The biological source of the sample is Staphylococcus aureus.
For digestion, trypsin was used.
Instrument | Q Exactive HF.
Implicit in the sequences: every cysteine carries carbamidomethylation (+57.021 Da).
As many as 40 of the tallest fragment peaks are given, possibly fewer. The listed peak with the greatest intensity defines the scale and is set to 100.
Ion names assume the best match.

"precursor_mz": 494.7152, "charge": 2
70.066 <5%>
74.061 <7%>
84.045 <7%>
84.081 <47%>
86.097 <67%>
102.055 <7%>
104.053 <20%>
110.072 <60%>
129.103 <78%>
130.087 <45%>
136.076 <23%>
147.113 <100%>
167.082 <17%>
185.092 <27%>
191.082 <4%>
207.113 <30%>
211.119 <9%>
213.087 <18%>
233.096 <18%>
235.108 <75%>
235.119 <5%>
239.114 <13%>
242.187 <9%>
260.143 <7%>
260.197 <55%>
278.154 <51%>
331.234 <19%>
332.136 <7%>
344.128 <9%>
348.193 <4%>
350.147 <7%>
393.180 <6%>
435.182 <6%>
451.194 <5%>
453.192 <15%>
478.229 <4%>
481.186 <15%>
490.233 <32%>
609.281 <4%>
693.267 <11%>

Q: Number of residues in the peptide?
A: It has 8 residues.

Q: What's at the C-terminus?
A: Lysine, K.

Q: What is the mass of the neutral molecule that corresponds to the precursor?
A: 987.416 Da = 2 × (m/z − 1.00728).

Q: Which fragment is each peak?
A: 147.11 [y1 +K] | 278.15 [y2 +M] | 393.18 [y3 +D] | 490.23 [y4 +P] | 129.10 [y1-H2O] | 130.09 [y1-NH3] | 260.14 [y2-H2O] | 609.28 [y5-H2O] | 344.13 [b3-H2O] | 481.19 [b4-H2O] | 693.27 [b6-H2O] | 102.06 [a1] | 233.10 [a2] | 185.09 [internal-PD-CO] | 211.12 [internal-TH-CO] | 213.09 [internal-PD] | 235.12 [internal-HP] | 239.11 [internal-TH] | 350.15 [internal-HPD] | 451.19 [internal-THPD] | 70.07 [imm(P)] | 74.06 [imm(T)] | 84.05 [imm(E-H2O)] | 84.08 [imm(K-NH3)] | 104.05 [imm(M)] | 110.07 [imm(H)]

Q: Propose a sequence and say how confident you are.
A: {"EMTHPDMK": 0.98}

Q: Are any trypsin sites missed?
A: Count: 0.

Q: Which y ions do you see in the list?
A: y1, y2, y3 and y4.

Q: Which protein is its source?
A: Alpha/beta hydrolase (D7S40_08580, A0A641A7B0), residues 247 to 254; number of other genes with the same peptide: 5.

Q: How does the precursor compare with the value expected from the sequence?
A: The deviation from the calculated m/z of 494.7150 is +0.5 ppm.